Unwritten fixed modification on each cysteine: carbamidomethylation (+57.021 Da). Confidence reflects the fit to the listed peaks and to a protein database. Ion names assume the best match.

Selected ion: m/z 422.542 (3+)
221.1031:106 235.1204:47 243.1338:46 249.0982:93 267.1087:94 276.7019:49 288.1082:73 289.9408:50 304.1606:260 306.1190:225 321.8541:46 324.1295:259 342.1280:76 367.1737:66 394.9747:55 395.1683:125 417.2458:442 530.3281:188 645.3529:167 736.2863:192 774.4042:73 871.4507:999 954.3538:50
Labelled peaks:
  304.16 y2 +ER
  417.25 y3 +L
  530.33 y4 +I
  645.35 y5 +D
  774.40 y6 +E
  871.45 y7 +P
  395.17 b4
  736.29 b7 +PED
  367.17 a4
  235.12 internal-HP
  243.13 internal-LE
  249.10 internal-EH-H2O
  267.11 internal-EH
  306.12 internal-GEH-H2O
  324.13 internal-GEH
  342.13 internal-PED
Best hit: AGEHPEDILER
Assignment confidence: 0.99
Modified residues: none; Formula: C53H84N16O20; Calculated mass: 1264.6048 Da; Share of listed intensity explained: 89%; Cleavages seen: 6 of 10; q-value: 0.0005; Neutral mass: 1264.604 Da

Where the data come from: Organisms in this study: Synechococcus sp. and Picosynechococcus sp. PCC 7002. Sample details: strain: PCC 7002; material: cells; medium: A+ medium, 37 °C, continuous light; treatment: biotin-phenol 2.5 mM 30 min then H2O2 10 mM 1 min (APEX2 labelling); extract: streptavidin enrichment of biotinylated proteins, on-bead trypsin digest. The enzyme used for digestion was trypsin. Mass spectrometer: Q Exactive HF-X. Fragments with a clear isotope pattern were recalculated as singly charged ions.